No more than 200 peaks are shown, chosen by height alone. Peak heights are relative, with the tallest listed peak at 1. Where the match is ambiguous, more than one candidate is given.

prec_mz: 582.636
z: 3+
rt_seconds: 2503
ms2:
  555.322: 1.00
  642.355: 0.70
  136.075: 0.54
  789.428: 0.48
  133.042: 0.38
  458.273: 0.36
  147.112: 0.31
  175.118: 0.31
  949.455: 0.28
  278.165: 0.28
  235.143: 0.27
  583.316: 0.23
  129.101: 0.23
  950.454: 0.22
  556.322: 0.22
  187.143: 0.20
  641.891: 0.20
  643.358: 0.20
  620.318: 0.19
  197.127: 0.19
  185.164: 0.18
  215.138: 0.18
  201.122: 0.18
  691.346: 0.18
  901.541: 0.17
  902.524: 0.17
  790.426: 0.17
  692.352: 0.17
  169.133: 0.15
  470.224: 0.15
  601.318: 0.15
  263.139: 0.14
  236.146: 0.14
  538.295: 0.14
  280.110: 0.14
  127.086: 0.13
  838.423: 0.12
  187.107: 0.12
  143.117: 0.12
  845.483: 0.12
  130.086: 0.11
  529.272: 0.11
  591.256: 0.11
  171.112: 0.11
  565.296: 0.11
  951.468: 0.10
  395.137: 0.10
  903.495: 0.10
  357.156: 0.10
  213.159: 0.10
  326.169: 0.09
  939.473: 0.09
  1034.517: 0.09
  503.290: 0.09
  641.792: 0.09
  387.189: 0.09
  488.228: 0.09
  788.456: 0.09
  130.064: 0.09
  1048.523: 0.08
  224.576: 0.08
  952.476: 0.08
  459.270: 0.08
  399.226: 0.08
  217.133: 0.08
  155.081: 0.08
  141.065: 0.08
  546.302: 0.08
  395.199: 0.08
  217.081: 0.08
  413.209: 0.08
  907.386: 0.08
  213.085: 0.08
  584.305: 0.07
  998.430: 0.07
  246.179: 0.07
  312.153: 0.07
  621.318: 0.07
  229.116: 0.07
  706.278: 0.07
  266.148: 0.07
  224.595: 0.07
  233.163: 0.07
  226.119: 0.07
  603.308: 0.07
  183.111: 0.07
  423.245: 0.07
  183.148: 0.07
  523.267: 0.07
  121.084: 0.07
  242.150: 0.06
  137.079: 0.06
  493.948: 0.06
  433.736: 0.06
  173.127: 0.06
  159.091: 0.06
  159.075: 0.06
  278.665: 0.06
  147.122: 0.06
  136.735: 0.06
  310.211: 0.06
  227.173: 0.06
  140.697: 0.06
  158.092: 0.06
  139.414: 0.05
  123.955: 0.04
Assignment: LGTDTLPVC[Carbamidomethyl]FSPPSVR
Confidence: 99%
Formula: C77H124N20O24S
Explained intensity: 40%
Bonds covered: 11 of 15
Neutral mass: 1744.886 Da
Residues whose order the peaks leave open: L1-G2, T3-D4, P13-V15
Peak assignments:
mz,ion
133.042,immonium C(cam)
143.117,a2
158.092,y1-NH3
171.112,b2
175.118,y1
278.165,y5++
278.665,y5++ M+1
310.211,LPV internal
357.156,PVC[Carbamidomethyl] internal
387.189,b4
395.137,C[Carbamidomethyl]FS internal
458.273,y4
470.224,b5-H2O
488.228,b5
538.295,y5-NH3
555.322,y5
556.322,y5 M+1
591.256,PVC[Carbamidomethyl]FS internal
601.318,b6
642.355,y6
643.358,y6 M+1
789.428,y7
790.426,y7 M+1
949.455,y8
950.454,y8 M+1
1048.523,y9

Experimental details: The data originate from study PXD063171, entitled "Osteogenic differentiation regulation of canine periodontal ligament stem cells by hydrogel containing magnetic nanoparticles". The sample material stems from Canis lupus lupus. Sample conditions: material: periodontal ligament stem cells. Protease for the digest: trypsin. Mass spectrometer used: Q Exactive.